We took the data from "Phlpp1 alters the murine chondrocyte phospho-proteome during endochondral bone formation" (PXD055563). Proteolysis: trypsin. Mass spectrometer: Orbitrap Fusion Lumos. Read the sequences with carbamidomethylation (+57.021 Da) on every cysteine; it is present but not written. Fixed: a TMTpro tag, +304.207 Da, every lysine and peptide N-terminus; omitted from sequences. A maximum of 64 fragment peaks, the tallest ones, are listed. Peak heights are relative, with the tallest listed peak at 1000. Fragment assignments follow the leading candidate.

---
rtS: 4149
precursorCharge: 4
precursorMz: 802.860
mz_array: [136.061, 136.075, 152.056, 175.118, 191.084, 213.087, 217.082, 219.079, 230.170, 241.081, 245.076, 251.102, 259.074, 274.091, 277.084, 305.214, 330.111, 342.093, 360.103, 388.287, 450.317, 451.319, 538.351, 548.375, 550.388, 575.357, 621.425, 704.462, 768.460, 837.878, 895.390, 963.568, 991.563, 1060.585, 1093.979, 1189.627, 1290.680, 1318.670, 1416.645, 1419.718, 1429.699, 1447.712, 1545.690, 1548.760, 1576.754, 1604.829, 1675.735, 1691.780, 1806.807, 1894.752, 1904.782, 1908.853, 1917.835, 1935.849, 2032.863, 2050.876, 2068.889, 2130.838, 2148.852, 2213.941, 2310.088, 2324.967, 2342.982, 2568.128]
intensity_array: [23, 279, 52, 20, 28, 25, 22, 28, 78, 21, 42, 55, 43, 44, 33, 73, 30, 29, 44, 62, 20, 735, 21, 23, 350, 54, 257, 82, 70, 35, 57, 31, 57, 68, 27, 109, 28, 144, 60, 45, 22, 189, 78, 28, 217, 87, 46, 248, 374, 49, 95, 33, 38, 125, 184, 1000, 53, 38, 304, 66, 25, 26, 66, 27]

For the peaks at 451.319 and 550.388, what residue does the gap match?
That is a gap of 99.069, so it matches valine (V) (residue mass 99.068).

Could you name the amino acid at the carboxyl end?
It is lysine (K).

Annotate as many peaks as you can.
y1 451.32 | b13-H3PO4 1806.81 | y2 550.39 | b15 2148.85 | imm. Y 136.08 | y3 621.43 | b12-H3PO4 1691.78 | b11-H3PO4 1576.75 | b10-H3PO4 1447.71 | y14-H2O 2032.86 | b9-H3PO4 1318.67 | b14-H3PO4 1935.85 | b8-H3PO4 1189.63 | b13 1904.78 | y4-CH4SO 704.46 | b10 1545.69 | whole tag 305.21 | y4 768.46 | b17-H3PO4 2342.98 | b16-H3PO4 2213.94 | b9 1416.65 | b6 991.56 | b12++ 895.39 | b2 575.36 | internal-EDD 360.10 | internal-EM(ox)-H2O 259.07 | internal-ED 245.08 | b15-H2O 2130.84 | internal-EM(ox) 277.08 | a6 963.57 | internal-EDD-H2O 342.09 | internal-M(ox)A-CO 191.08 | internal-M(ox)A 219.08 | internal-ED-CO 217.08

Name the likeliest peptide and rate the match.
NRPGYVS(ph)EEEEDDEDYEM(ox)AVK, 0.99